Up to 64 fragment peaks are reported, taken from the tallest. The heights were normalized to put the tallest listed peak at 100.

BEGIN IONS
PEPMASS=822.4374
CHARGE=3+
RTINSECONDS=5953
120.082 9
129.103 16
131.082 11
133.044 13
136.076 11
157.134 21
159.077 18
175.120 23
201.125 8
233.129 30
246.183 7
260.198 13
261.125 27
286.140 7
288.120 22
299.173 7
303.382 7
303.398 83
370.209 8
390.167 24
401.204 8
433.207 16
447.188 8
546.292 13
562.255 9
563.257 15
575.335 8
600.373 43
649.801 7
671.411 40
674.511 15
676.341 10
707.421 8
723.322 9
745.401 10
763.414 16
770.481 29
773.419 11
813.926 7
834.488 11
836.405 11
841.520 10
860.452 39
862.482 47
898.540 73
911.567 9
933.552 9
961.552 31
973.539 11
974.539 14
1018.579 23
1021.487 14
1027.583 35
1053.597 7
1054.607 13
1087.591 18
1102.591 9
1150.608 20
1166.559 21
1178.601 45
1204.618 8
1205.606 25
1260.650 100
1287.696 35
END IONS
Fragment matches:
- y2+ +VK, 246.18
- y6+, 600.37
- y7+ +A, 671.41
- y8+ +V, 770.48
- y9+ +A, 841.52
- y10+ +G, 898.54
- y11+ +E, 1027.58
- y13+ +PY, 1287.70
- b5+, 575.34
- b7+ +ST, 763.41
- b8+ +V, 862.48
- b9+ +V, 961.55
- b10+ +G, 1018.58
- b11+ +C(cam), 1178.60
- y1-H2O+, 129.10
- b2-NH3++, 120.08
- b7-H2O+, 745.40
- a8+, 834.49
- a9+, 933.55
- a11+, 1150.61
- internal GAVA, 299.17
- internal PYE, 390.17
- internal PYEG, 447.19
- imm(C(cam)), 133.04
- imm(Y), 136.08
Peptide call: VRGYVSTVVGC(cam)PYEGAVAPSAVVK
Match confidence: high
Competing matches: none close
PTMs: carbamidomethylation on C11
Theoretical neutral mass: 2464.2784 Da
Precursor error: +4.8 ppm
Share of listed intensity explained: 45%
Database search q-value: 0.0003
Neutral mass: 2464.290 Da

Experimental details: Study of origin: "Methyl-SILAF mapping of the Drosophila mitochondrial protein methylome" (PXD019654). The sample was taken from Drosophila melanogaster. Digestion was done with trypsin. Tandem mass spectra were obtained by HCD.